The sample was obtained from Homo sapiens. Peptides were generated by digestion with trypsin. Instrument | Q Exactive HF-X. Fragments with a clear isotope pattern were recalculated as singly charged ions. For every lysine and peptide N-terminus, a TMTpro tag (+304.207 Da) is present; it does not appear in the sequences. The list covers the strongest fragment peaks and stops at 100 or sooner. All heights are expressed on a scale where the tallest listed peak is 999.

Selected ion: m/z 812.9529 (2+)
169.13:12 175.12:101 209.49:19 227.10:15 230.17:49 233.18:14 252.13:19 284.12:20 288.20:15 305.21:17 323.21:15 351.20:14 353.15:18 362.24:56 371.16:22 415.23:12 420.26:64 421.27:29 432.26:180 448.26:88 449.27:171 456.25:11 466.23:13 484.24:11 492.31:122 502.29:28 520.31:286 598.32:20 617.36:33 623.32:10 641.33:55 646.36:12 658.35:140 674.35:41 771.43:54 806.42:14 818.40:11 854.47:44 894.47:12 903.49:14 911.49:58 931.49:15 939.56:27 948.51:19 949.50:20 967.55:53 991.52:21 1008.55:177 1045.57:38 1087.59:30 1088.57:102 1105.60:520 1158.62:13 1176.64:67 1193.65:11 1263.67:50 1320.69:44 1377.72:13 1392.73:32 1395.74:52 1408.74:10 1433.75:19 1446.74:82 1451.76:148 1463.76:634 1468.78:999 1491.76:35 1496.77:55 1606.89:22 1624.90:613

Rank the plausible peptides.
GSAPPGPVPEGSIR
Confidence: almost certain

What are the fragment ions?
175.12 y1
227.10 internal-PE
252.13 internal-PPG
284.12 internal-PEG
288.20 y2
305.21 whole tag
351.20 internal-PGPV
362.24 b1
371.16 internal-PEGS
415.23 y4-NH3
421.27 a2
432.26 y4
448.26 internal-PPGPV
449.27 b2
484.24 internal-PEGSI
492.31 a3
502.29 b3-H2O
520.31 b3
617.36 b4
641.33 y6-NH3
658.35 y6
771.43 b6
854.47 y8
894.47 y9-NH3
911.49 y9
939.56 a8
967.55 b8
991.52 y10-NH3
1008.55 y10
1087.59 y11-H2O
1088.57 y11-NH3
1105.60 y11
1158.62 y12-H2O
1176.64 y12
1193.65 b10
1263.67 y13
1624.90 precursor

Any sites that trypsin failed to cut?
Zero.

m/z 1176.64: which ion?
At m/z 1176.64 the ion is y12, which denotes the last 12 residues (APPGPVPEGSIR), charge 1+.